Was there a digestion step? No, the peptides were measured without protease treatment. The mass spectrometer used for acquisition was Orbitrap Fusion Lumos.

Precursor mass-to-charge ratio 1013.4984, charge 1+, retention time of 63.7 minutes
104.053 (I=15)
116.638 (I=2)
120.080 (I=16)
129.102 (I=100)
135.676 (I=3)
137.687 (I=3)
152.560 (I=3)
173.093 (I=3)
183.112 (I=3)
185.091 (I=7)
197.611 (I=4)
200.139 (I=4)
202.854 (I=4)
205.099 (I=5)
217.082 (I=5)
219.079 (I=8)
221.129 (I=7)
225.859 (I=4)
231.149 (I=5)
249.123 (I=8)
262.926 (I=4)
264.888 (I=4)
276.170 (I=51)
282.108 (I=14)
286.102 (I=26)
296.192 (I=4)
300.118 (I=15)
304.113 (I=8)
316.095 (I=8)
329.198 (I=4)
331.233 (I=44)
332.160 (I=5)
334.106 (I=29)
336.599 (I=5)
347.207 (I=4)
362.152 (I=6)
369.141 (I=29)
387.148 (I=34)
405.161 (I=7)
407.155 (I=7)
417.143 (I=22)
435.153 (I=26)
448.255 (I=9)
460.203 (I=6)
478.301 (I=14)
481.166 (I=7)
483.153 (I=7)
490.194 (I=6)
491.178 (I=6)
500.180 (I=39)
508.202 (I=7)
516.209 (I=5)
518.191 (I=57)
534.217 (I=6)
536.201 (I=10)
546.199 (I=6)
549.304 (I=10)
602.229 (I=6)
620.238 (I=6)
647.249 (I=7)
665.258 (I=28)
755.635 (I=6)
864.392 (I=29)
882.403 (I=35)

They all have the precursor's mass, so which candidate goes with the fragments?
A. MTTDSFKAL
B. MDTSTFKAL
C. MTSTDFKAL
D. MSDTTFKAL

It is D, MSDTTFKAL. The matched b and y ions number 4 for A, 5 for B, 4 for C and 7 for D.

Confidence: very high, 99%
Ion assignments:
- 104.053: immonium M
- 120.080: immonium F
- 219.079: b2
- 286.102: int(SDT-H2O)
- 304.113: int(SDT)
- 331.233: y3
- 334.106: b3
- 347.207: int(FKA)
- 405.161: int(SDTT)
- 407.155: a4
- 417.143: b4-H2O
- 435.153: b4
- 448.255: int(TFKA)
- 478.301: y4
- 508.202: a5
- 518.191: b5-H2O
- 536.201: b5
- 665.258: b6-H2O
- 864.392: b8-H2O
- 882.403: b8